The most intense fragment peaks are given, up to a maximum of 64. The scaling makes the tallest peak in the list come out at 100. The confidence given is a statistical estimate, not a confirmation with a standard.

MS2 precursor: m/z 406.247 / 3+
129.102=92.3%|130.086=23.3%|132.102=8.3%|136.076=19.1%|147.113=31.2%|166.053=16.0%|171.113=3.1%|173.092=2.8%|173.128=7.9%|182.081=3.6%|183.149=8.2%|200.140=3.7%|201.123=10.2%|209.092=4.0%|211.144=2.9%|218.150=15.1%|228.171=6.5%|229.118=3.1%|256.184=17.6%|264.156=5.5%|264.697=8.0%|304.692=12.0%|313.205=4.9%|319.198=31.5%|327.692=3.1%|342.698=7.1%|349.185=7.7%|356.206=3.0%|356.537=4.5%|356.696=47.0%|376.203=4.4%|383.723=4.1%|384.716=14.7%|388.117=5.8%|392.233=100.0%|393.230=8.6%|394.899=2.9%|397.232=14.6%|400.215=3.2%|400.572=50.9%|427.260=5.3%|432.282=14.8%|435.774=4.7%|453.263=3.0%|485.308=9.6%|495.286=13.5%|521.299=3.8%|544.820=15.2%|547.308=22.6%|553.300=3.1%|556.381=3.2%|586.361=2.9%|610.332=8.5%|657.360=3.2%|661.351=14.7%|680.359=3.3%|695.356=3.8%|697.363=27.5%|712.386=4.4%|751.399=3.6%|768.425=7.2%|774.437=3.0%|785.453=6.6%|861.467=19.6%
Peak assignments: 147.113 is y1, 218.150 is y2, 319.198 is y3, 432.282 is y4, 547.308 is y5, 661.351 is y6, 774.437 is y7, 861.467 is y8, 495.286 is y9²⁺, 544.820 is y10²⁺, 228.171 is b2, 556.381 is b5, 785.453 is b7, 393.230 is b7²⁺, 129.102 is y1-H2O, 130.086 is y1-NH3, 200.140 is y2-H2O, 201.123 is y2-NH3, 211.144 is b2-NH3, 768.425 is b7-NH3, 384.716 is b7-NH3²⁺, 400.572 is precursor-NH3³⁺
Peptide candidates: {"KVKSLNDITAK": "very high, 99%"}
Modified residues: none
Elemental formula: C53H97N15O17
Share of listed intensity explained: 50%
Bonds covered: 10 of 10
Residues the ladder does not order: none

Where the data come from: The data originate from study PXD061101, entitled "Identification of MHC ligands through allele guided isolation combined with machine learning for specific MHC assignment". Taxonomy: Homo sapiens. Experimental condition: strain: LP-1; material: cell line MHC class I immunopeptides; extract: 50% acetonitrile C18 elution. Take into account that no protease digestion was applied to these peptides. Mass spectrometer Q Exactive, fragmentation HCD.